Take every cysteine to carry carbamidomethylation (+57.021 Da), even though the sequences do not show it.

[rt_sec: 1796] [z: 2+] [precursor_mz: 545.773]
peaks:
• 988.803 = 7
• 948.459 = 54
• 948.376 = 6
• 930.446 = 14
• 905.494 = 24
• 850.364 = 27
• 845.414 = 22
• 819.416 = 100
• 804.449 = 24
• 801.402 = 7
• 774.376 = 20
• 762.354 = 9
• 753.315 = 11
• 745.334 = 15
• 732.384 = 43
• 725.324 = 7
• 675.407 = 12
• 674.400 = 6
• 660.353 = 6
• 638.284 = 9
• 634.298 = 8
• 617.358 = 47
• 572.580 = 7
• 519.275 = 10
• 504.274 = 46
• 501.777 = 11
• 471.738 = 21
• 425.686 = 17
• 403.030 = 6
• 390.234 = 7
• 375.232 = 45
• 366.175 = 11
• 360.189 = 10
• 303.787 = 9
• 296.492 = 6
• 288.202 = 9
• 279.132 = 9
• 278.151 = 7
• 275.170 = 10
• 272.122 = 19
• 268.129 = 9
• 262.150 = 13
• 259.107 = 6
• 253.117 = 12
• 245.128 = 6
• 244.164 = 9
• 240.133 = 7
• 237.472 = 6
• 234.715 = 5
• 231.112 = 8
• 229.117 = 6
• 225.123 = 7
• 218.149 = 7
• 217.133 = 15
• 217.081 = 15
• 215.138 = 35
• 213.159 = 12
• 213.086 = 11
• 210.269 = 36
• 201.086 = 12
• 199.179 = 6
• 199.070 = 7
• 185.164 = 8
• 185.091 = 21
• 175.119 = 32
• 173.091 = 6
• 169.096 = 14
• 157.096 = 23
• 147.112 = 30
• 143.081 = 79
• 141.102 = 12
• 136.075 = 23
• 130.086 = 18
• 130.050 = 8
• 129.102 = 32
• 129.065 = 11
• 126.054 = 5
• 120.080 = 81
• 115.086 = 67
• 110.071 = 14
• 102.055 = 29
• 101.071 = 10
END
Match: AAESDLESLR
Assignment confidence: 0.99
Alternatives: none in contention
PTMs: none
Molecular formula: C44H75N13O19
Calculated monoisotopic mass: 1089.5302 Da
Backbone bonds with an ion: 8 of 9
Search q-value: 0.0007
Protein match: Major antigen-like (LOC116302483, A0A6P8IMP2)
Protein positions: 1022-1031
Precursor neutral mass: 1089.531 Da
Annotated peaks:
mz,ion
819.416,y7
143.081,b2
115.086,a2
948.459,y8
617.358,y5
504.274,y4
375.232,y3
732.384,y6
175.119,y1
102.055,immonium E
272.122,b3
930.446,y8-H2O
288.202,y2
801.402,y7-H2O

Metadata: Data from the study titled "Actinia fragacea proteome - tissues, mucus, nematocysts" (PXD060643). Source organism: Actinia fragacea. Protein cleavage by trypsin. Instrument: Q Exactive HF; fragmentation: HCD.